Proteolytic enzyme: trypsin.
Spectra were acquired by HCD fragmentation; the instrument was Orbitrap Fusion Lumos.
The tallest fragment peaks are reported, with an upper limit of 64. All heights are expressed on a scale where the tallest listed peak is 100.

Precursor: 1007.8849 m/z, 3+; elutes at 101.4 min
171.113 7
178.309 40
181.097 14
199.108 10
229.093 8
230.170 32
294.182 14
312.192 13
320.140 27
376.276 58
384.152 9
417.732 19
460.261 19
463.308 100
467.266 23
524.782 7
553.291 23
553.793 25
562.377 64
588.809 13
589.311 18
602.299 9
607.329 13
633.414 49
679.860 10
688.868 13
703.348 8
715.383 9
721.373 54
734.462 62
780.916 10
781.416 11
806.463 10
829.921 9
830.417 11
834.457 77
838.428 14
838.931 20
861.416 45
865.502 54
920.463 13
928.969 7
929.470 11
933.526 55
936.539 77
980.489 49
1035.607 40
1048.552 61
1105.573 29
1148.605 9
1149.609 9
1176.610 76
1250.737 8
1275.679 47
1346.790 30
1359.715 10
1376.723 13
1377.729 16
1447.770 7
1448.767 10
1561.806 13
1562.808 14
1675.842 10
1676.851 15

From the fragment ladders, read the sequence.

The precursor at m/z 1007.8849 with charge 3+ has a neutral mass of 3020.633 Da.

y series, read from the C-terminus, starting from water plus a proton (19.018):
y1 376.276: +357.258 = K(+229.16)
y2 463.308: +87.032 = S
y3 562.377: +99.069 = V
y4 633.414: +71.037 = A
y5 734.462: +101.048 = T
y6 865.502: +131.040 = M
y7 936.539: +71.037 = A
y8 1035.607: +99.068 = V
y(n) 1346.790: +311.183 = a gap that this step does not resolve
From the last y ion to the intact peptide (MH+): 1674.85 = a gap that this step does not resolve

With a proton (1.007) as the starting point, the b ladder from the N-terminus reads:
b2 460.261: +459.254 = a gap (could be E + T, or M + V, after taking off the terminal +229.16, in either order)
b3 607.329: +147.068 = F
b4 721.373: +114.044 = N
b5 834.457: +113.084 = L/I
b6 933.526: +99.069 = V
b7 1048.552: +115.026 = D
b8 1105.573: +57.021 = G
b9 1176.610: +71.037 = A
b10 1275.679: +99.069 = V
b11 1376.723: +101.044 = T
b12 1447.770: +71.047 = A
b13 1561.806: +114.036 = N
b14 1675.842: +114.036 = N

These steps get as far as <gap 459.254>FNLVDGAVTANN<gap 311.183>VAMTAVSK(+229.16), leaving the gaps open. Leu and Ile weigh the same, so both are written L.

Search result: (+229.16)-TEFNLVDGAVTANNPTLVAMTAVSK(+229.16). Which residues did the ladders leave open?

Gap 459.254 -> (+229.16)-TE (459.253)
Gap 311.183 -> PTL (311.185)
Calculated mass 3020.626 Da; observed 3020.633 Da.

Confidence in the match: high
Peak assignments:
AV internal	171.11
PT-18 internal	181.10
PT internal	199.11
NN internal	229.09
whole tag	230.17
PTL-18 internal	294.18
PTL internal	312.19
y(1)	376.28
b(2)	460.26
y(2)	463.31
y(3)	562.38
b(3)	607.33
y(4)	633.41
b(4)	721.37
y(5)	734.46
a(5)	806.46
b(5)	834.46
y(6)	865.50
b(6)	933.53
y(7)	936.54
y(8)	1035.61
b(7)	1048.55
b(8)	1105.57
b(9)	1176.61
b(10)	1275.68
y(11)	1346.79
b(11)	1376.72
b(11) isotope	1377.73
b(12)	1447.77
b(12) isotope	1448.77
b(13)	1561.81
b(13) isotope	1562.81
b(14)	1675.84
b(14) isotope	1676.85